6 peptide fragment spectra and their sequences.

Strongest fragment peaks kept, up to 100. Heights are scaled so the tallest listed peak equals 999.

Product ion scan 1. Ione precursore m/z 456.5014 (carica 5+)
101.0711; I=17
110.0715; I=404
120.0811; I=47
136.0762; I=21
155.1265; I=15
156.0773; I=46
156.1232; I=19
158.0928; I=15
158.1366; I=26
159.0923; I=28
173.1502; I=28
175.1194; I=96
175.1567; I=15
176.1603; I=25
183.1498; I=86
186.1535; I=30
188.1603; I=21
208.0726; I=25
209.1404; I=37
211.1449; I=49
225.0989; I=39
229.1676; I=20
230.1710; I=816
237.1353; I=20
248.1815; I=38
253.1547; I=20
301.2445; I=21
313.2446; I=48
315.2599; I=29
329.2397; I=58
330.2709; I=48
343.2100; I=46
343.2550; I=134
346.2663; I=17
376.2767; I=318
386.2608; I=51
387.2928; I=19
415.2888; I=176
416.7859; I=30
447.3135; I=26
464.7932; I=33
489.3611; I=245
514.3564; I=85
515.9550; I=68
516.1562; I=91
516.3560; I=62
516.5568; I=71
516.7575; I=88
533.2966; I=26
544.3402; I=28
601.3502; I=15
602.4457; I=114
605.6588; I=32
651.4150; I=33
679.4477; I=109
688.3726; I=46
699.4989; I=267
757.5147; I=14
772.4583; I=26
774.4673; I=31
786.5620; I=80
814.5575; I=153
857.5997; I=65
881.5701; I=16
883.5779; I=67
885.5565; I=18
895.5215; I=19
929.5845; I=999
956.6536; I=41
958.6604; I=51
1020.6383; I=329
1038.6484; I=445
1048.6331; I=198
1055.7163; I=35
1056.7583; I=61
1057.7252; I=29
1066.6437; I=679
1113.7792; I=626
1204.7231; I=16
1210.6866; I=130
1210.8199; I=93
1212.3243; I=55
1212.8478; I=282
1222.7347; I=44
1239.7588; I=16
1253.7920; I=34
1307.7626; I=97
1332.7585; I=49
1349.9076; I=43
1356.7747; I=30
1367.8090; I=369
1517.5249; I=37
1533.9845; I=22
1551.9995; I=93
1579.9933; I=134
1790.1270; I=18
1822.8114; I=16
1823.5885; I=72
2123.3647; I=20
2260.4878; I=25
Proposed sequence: [TMT6plex]-VQK[TMT6plex]N[Deamidated]HVGK[TMT6plex]PLLK[TMT6plex]
Certainty: 98%
Also possible: -
Modifications: a TMT 6/10/11-plex tag on the N-terminus, a TMT 6/10/11-plex tag on K3, deamidation on N4, a TMT 6/10/11-plex tag on K8 and a TMT 6/10/11-plex tag on K12 | Matched intensity: 66% | Backbone bonds with an ion: 10 of 11 | Measured neutral mass: 2277.471 Da | Order taken from the database: Q2-K3
Assigned peaks:
m/z 929.58: b(4)
m/z 230.17: whole tag
m/z 1066.64: b(5)
m/z 1113.78: y(6)
m/z 1038.65: a(5)
m/z 110.07: imm H
m/z 376.28: y(1)
m/z 1212.85: y(7)
m/z 699.50: y(4)
m/z 489.36: y(2)
m/z 1048.63: b(5)-H2O
m/z 415.29: int. GK[TMT6plex]
m/z 814.56: b(3)
m/z 1579.99: b(8)
m/z 602.45: y(3)
m/z 1552.00: a(8)
m/z 183.15: int. PL-CO
m/z 514.36: int. VGK[TMT6plex]
m/z 786.56: a(3)
m/z 1056.76: y(5)
m/z 329.24: b(1)
m/z 211.14: int. PL
m/z 1222.73: b(7)
m/z 1349.91: y(8)
m/z 209.14: int. HV-CO
m/z 651.42: int. HVGK[TMT6plex]
m/z 301.24: a(1)
m/z 237.14: int. HV
m/z 387.29: int. GK[TMT6plex]-CO
m/z 1790.13: b(10)
m/z 101.07: imm Q
m/z 1204.72: b(7)-H2O
m/z 601.35: int. QK[TMT6plex]N[Deamidated]

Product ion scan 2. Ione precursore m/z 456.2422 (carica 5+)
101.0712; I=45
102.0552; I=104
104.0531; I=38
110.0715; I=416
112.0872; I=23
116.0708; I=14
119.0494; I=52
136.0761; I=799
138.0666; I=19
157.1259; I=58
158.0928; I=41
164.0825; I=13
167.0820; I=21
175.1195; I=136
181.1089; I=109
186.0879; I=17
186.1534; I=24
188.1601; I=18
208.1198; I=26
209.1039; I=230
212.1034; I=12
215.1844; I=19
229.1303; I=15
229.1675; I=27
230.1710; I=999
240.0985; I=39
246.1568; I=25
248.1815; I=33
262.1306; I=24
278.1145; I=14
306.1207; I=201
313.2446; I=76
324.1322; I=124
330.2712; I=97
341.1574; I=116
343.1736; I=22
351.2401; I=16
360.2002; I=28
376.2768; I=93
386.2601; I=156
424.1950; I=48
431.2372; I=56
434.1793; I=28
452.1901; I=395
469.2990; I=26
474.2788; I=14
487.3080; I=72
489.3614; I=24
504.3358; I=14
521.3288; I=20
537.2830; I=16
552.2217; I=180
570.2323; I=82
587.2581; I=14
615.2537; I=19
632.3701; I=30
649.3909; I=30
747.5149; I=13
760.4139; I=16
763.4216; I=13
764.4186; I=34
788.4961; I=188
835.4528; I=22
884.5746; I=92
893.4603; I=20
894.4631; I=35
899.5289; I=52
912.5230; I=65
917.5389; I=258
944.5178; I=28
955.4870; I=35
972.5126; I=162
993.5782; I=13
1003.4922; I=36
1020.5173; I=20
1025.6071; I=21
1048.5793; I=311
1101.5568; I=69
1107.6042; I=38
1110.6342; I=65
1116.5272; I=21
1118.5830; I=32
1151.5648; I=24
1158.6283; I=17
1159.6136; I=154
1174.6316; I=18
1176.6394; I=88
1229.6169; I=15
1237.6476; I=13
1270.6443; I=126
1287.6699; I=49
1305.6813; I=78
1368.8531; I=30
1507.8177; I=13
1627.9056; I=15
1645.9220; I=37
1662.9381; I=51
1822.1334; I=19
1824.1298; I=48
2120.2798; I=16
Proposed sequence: HADQYK[TMT6plex]EQMEK[TMT6plex]ANAR
Certainty: 99%
Also possible: -
Modifications: a TMT 6/10/11-plex tag on K6 and a TMT 6/10/11-plex tag on K11 | Matched intensity: 72% | Backbone bonds with an ion: 13 of 14 | Measured neutral mass: 2276.175 Da | Order taken from the database: H1-A2
Assigned peaks:
m/z 230.17: whole tag
m/z 136.08: imm Y
m/z 110.07: imm H
m/z 452.19: b(4)
m/z 1048.58: y(7)
m/z 917.54: y(6)
m/z 209.10: b(2)
m/z 306.12: b(3)-H2O
m/z 788.50: y(5)
m/z 972.51: b(6)
m/z 1159.61: y(8)-NH3
m/z 175.12: y(1)
m/z 324.13: b(3)
m/z 181.11: a(2)
m/z 102.06: imm E
m/z 1176.64: y(8)
m/z 1305.68: y(9)
m/z 487.31: int. K[TMT6plex]E
m/z 1101.56: b(7)
m/z 431.24: y(4)
m/z 899.53: y(6)-H2O
m/z 1662.94: y(10)
m/z 1287.67: y(9)-H2O
m/z 424.20: a(4)
m/z 101.07: imm Q
m/z 158.09: y(1)-NH3
m/z 104.05: imm M
m/z 1645.92: y(10)-NH3
m/z 955.49: b(6)-NH3
m/z 764.42: int. DQYK[TMT6plex]
m/z 649.39: int. QYK[TMT6plex]
m/z 360.20: y(3)
m/z 944.52: a(6)
m/z 434.18: b(4)-H2O
m/z 469.30: int. K[TMT6plex]E-H2O
m/z 246.16: y(2)
m/z 112.09: imm R-NH3
m/z 343.17: y(3)-NH3
m/z 521.33: int. YK[TMT6plex]
m/z 615.25: b(5)
m/z 1158.63: y(8)-H2O
m/z 186.09: int. AN
m/z 1229.62: b(8)
m/z 229.13: y(2)-NH3
m/z 587.26: a(5)

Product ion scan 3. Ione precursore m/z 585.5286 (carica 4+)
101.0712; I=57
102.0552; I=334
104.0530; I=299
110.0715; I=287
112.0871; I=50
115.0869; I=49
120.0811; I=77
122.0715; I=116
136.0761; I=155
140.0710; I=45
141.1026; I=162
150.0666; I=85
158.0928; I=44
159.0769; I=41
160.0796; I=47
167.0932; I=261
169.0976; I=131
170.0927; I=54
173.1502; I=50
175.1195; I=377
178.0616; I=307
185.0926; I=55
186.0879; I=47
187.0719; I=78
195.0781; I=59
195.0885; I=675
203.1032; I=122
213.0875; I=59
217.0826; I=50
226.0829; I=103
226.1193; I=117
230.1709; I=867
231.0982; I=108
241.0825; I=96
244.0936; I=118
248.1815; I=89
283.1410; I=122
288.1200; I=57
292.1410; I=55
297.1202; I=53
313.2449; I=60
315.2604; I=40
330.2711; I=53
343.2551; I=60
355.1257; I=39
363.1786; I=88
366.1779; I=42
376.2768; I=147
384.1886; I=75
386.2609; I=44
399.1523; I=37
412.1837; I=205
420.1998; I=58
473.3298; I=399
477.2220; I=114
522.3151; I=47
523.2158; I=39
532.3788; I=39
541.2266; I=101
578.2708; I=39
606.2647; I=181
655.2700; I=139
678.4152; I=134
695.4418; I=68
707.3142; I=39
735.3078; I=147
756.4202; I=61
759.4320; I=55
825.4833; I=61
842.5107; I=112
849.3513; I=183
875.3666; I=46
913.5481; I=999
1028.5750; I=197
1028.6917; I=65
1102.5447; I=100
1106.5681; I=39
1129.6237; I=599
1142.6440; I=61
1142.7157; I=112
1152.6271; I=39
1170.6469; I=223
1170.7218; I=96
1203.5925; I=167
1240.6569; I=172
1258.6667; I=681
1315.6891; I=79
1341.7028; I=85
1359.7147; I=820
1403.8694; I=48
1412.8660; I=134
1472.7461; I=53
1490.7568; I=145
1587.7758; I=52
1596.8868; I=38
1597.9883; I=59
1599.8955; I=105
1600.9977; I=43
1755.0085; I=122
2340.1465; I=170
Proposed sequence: GHPAGGEENMTETDAFYK[TMT6plex]R
Certainty: 99%
Also possible: -
Modifications: a TMT 6/10/11-plex tag on K18 | Matched intensity: 71% | Backbone bonds with an ion: 17 of 18 | Measured neutral mass: 2338.085 Da | Order taken from the database: G1-H2
Assigned peaks:
m/z 913.55: y(5)
m/z 230.17: whole tag
m/z 1359.71: y(9)
m/z 1258.67: y(8)
m/z 195.09: b(2)
m/z 1129.62: y(7)
m/z 175.12: y(1)
m/z 102.06: imm E
m/z 104.05: imm M
m/z 110.07: imm H
m/z 167.09: a(2)
m/z 412.18: int. PAGGE
m/z 1028.58: y(6)
m/z 849.35: b(9)
m/z 606.26: b(7)
m/z 1240.66: y(8)-H2O
m/z 141.10: int. PA-CO
m/z 136.08: imm Y
m/z 735.31: b(8)
m/z 1490.76: y(10)
m/z 678.42: y(3)-NH3
m/z 169.10: int. PA
m/z 203.10: int. TE-CO
m/z 283.14: int. PAGG
m/z 244.09: int. EN
m/z 226.12: int. PAG
m/z 477.22: b(6)
m/z 842.51: y(4)
m/z 231.10: int. TE
m/z 226.08: int. EN-H2O
m/z 541.23: b(11)^2
m/z 363.18: b(4)
m/z 1341.70: y(9)-H2O
m/z 187.07: int. GE
m/z 120.08: imm F
m/z 695.44: y(3)
m/z 825.48: y(4)-NH3
m/z 213.09: int. TE-H2O
m/z 420.20: b(5)
m/z 288.12: int. TDA
m/z 292.14: b(3)
m/z 1472.75: y(10)-H2O
m/z 1587.78: y(11)-NH3
m/z 217.08: int. TD
m/z 112.09: imm R-NH3
m/z 186.09: int. AGG
m/z 158.09: y(1)-NH3
m/z 159.08: int. GE-CO
m/z 578.27: a(7)
m/z 532.38: y(2)
m/z 707.31: a(8)

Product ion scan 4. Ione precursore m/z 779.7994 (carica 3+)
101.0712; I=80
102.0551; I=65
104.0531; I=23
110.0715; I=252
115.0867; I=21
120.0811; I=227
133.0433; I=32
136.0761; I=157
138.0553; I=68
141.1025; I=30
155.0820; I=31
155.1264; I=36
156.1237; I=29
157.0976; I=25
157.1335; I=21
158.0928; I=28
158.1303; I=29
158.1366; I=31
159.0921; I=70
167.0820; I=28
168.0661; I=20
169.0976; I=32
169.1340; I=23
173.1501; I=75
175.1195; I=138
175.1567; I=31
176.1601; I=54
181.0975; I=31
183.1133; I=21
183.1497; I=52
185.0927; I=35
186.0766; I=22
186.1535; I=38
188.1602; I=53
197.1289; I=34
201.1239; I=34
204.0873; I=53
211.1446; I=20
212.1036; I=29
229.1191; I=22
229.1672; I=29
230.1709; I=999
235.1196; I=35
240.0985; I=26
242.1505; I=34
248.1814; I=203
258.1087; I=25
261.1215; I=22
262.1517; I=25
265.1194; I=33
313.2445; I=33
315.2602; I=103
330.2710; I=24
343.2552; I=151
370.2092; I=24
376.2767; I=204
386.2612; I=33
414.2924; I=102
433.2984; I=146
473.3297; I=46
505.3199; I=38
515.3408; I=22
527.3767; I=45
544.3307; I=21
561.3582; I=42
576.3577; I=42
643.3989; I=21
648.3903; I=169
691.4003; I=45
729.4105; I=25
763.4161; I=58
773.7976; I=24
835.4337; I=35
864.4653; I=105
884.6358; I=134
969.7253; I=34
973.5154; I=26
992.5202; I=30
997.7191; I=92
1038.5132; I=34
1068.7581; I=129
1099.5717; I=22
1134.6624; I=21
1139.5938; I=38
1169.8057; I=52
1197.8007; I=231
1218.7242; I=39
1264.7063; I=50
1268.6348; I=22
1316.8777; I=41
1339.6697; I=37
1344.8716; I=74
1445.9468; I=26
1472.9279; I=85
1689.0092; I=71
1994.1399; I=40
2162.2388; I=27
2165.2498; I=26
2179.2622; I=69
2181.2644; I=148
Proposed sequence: [TMT6plex]-IALK[TMT6plex]LAEFQTDSQGK[TMT6plex] with an M+1 precursor
Certainty: 99%
Also possible: -
Modifications: a TMT 6/10/11-plex tag on the N-terminus, a TMT 6/10/11-plex tag on K4 and a TMT 6/10/11-plex tag on K15 | Matched intensity: 55% | Backbone bonds with an ion: 14 of 14 | Measured neutral mass: 2336.376 Da (M+1 peak) | Order taken from the database: none
Assigned peaks:
m/z 230.17: whole tag
m/z 1197.80: b(7)
m/z 120.08: imm F
m/z 376.28: y(1)
m/z 648.39: y(4)
m/z 343.26: b(1)
m/z 433.30: y(2)
m/z 884.64: b(4)
m/z 1068.76: b(6)
m/z 864.47: y(6)
m/z 315.26: a(1)
m/z 414.29: b(2)
m/z 997.72: b(5)
m/z 1472.93: b(9)
m/z 101.07: imm Q
m/z 1344.87: b(8)
m/z 1689.01: b(11)
m/z 102.06: imm E
m/z 763.42: y(5)
m/z 1169.81: a(7)
m/z 527.38: b(3)
m/z 561.36: y(3)
m/z 1316.88: a(8)
m/z 1994.14: y(14)
m/z 1139.59: y(8)
m/z 1339.67: y(10)
m/z 969.73: a(5)
m/z 992.52: y(7)
m/z 773.80: precursor-NH3^3
m/z 1268.63: y(9)
m/z 544.33: y(3)-NH3

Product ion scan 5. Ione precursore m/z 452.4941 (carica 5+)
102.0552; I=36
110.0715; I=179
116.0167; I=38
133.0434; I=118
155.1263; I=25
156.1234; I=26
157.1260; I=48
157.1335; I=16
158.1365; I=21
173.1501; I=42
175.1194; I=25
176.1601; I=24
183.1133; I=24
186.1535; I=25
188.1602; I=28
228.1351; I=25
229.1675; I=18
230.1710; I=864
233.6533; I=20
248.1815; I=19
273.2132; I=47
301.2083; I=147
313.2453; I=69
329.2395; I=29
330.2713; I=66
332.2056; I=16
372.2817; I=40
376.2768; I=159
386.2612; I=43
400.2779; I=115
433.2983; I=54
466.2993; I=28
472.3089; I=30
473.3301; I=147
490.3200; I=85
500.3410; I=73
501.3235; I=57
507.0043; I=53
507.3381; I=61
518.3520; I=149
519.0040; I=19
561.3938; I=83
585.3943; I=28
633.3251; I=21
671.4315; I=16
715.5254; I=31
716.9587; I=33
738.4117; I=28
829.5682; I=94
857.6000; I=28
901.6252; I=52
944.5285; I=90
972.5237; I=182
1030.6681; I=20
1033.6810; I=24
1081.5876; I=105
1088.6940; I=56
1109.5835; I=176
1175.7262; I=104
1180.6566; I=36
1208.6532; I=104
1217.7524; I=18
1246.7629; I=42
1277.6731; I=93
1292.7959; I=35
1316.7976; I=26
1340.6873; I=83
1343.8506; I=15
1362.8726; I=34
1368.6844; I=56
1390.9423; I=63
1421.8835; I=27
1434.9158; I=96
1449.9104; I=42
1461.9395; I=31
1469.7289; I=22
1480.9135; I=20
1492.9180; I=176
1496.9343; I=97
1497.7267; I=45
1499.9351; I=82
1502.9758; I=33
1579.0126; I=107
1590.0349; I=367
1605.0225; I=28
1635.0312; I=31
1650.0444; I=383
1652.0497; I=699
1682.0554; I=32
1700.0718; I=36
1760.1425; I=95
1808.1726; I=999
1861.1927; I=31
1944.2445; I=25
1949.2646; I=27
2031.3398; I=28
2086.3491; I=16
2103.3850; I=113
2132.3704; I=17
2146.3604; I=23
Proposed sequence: LNK[TMT6plex]K[TMT6plex]AASGEAK[TMT6plex]PK[TMT6plex]
Certainty: 85%
Also possible: other, 15%
Modifications: a TMT 6/10/11-plex tag on K3, a TMT 6/10/11-plex tag on K4, a TMT 6/10/11-plex tag on K11 and a TMT 6/10/11-plex tag on K13 | Matched intensity: 16% | Backbone bonds with an ion: 7 of 12 | Measured neutral mass: 2257.434 Da | Order taken from the database: L1-N2, A5-G8, A10-K11
Assigned peaks:
m/z 230.17: whole tag
m/z 376.28: y(1)
m/z 473.33: y(2)
m/z 901.63: y(4)
m/z 102.06: imm E
m/z 585.39: b(3)
m/z 1316.80: y(9)
m/z 228.14: b(2)
m/z 1030.67: y(5)

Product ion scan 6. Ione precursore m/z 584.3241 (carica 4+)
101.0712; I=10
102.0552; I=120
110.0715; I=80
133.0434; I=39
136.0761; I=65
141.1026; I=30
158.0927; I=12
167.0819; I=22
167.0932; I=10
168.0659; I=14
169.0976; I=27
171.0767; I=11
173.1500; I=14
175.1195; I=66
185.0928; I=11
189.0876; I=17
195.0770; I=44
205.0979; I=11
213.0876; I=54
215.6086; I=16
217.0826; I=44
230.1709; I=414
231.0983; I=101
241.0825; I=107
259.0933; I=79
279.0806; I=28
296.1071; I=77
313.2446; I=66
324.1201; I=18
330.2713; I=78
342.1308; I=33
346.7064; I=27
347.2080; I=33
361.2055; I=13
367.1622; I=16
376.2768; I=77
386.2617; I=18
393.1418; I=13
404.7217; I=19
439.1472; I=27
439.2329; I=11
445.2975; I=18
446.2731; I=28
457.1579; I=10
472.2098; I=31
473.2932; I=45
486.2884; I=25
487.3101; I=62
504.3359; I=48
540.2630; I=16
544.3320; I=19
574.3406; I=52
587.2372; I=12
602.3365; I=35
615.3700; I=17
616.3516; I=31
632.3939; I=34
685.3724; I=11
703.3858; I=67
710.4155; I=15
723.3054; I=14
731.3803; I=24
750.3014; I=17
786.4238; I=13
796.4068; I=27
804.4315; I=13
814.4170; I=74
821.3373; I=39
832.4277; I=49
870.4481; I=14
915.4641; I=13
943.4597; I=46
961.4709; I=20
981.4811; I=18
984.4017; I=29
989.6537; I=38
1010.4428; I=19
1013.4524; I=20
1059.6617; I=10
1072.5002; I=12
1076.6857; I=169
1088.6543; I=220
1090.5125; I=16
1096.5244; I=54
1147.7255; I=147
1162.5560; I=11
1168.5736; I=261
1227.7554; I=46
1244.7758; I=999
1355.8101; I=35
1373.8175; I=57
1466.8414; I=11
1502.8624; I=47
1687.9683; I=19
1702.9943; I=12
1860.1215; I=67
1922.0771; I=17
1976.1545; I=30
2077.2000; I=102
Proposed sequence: EETDK[TMT6plex]EEPASK[TMT6plex]QQK[TMT6plex]
Certainty: 99%
Also possible: -
Modifications: a TMT 6/10/11-plex tag on K5, a TMT 6/10/11-plex tag on K11 and a TMT 6/10/11-plex tag on K14 | Matched intensity: 62% | Backbone bonds with an ion: 11 of 13 | Measured neutral mass: 2333.267 Da | Order taken from the database: T3-D4
Assigned peaks:
m/z 1244.78: y(7)
m/z 230.17: whole tag
m/z 1076.69: y(5)
m/z 1147.73: y(6)
m/z 102.06: a(1)
m/z 241.08: b(2)-H2O
m/z 231.10: a(2)
m/z 259.09: b(2)
m/z 376.28: y(1)
m/z 814.42: b(5)-H2O
m/z 1860.12: y(10)
m/z 703.39: int. ETDK[TMT6plex]
m/z 487.31: y(2)-NH3
m/z 1373.82: y(8)
m/z 574.34: int. TDK[TMT6plex]
m/z 832.43: b(5)
m/z 504.34: y(2)
m/z 1502.86: y(9)
m/z 1227.76: y(7)-NH3
m/z 943.46: b(6)-H2O
m/z 473.29: int. DK[TMT6plex]
m/z 217.08: int. TD
m/z 989.65: y(4)
m/z 1355.81: y(8)-H2O
m/z 602.34: int. DK[TMT6plex]E
m/z 632.39: y(3)
m/z 342.13: b(3)-H2O
m/z 616.35: int. K[TMT6plex]EE
m/z 141.10: int. PA-CO
m/z 169.10: int. PA
m/z 731.38: int. DK[TMT6plex]EE
m/z 961.47: b(6)
m/z 445.30: int. SK[TMT6plex]
m/z 189.09: int. TD-CO
m/z 615.37: y(3)-NH3
m/z 1090.51: b(7)
m/z 804.43: a(5)
m/z 1072.50: b(7)-H2O
m/z 1059.66: y(5)-NH3
m/z 457.16: b(4)-H2O
m/z 101.07: imm Q

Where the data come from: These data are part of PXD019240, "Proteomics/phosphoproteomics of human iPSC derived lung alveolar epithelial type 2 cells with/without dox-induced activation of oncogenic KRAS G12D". Sample: Homo sapiens. Protease used: trypsin. Measured on Q Exactive HF-X. Where isotope peaks gave a fragment's charge, it was converted to its singly charged m/z.